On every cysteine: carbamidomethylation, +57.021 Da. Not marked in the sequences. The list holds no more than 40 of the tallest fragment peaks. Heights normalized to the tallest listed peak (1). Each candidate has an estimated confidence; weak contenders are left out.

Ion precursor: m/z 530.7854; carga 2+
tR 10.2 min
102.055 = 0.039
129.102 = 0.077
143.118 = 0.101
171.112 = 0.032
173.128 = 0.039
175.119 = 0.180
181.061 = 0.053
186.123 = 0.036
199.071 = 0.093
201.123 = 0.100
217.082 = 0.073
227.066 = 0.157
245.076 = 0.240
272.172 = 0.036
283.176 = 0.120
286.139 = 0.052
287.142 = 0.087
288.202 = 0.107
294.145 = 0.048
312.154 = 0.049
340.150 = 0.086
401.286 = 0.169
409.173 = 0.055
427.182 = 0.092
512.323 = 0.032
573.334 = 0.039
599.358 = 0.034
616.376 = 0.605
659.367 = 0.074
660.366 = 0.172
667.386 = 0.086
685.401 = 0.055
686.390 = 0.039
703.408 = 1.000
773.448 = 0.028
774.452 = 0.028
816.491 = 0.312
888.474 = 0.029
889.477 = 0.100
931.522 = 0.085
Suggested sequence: EDLSSQLLR
Estimated confidence: secure, 99%
PTMs: none; Chemical formula: C44H77N13O17; Bonds covered: 7 of 8; Precursor neutral mass: 1059.556 Da; Residues whose order the peaks leave open: S5-Q6
Identified fragments:
y1 175.12
y2 288.20
y3 401.29
y5 616.38
y6 703.41
y7 816.49
y8 931.52
b2 245.08
y4-NH3 512.32
y6-H2O 685.40
b2-H2O 227.07
b3-H2O 340.15
b4-H2O 427.18
a1 102.06
a2 217.08
internal LS-CO 173.13
internal LS 201.12

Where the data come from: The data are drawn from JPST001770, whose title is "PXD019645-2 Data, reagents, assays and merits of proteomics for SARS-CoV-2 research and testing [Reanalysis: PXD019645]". Enzyme used for proteolysis: trypsin. The experiment used Orbitrap Fusion Lumos as its mass spectrometer.